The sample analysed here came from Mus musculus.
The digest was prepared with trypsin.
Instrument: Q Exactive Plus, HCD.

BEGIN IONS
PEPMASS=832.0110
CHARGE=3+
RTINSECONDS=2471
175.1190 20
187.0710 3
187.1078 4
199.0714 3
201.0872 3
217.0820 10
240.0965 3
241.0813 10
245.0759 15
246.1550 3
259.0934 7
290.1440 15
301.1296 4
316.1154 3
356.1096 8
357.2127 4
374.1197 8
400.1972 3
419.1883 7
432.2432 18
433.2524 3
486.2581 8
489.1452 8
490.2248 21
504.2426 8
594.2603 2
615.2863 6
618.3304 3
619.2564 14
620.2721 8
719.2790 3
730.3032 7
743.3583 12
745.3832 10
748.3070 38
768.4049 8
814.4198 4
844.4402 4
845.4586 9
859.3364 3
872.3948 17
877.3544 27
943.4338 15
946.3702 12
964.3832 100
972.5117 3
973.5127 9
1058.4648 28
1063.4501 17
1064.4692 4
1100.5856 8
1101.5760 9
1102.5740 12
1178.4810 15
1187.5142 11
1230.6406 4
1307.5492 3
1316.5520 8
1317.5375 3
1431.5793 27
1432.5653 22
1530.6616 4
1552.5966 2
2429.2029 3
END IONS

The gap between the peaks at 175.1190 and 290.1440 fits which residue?
The observed gap, 115.0250, agrees with the residue mass of aspartate (D), 115.0269.

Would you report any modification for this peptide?
No, none.

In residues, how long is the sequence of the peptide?
21 amino acid residues.

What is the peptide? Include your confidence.
KVEEEQEADEEDVSEEEAEDR (confident, 99%)

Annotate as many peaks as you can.
964.38: y8 | 748.31: y6 | 1058.46: b9 | 1431.58: b12 | 877.35: y7 | 490.22: y4 | 175.12: y1 | 872.39: b7 | 1063.45: y9 | 290.14: y2 | 245.08: internal-DE | 1178.48: y10 | 943.43: b8 | 619.26: y5 | 946.37: y8-H2O | 743.36: b6 | 1187.51: b10 | 241.08: internal-EE-H2O | 217.08: internal-SE | 489.15: internal-DEED | 374.12: internal-DEE | 356.11: internal-DEE-H2O | 1316.55: b11 | 486.26: b4 | 419.19: y3 | 259.09: internal-EE | 730.30: y6-H2O | 615.29: b5 | 357.21: b3 | 301.13: y5-H2O^2+ | 187.11: internal-VS | 1530.66: b13 | 201.09: internal-EA | 199.07: internal-SE-H2O | 1307.55: y11 | 859.34: y7-H2O | 316.12: internal-EAD | 187.07: internal-AD | 594.26: b10^2+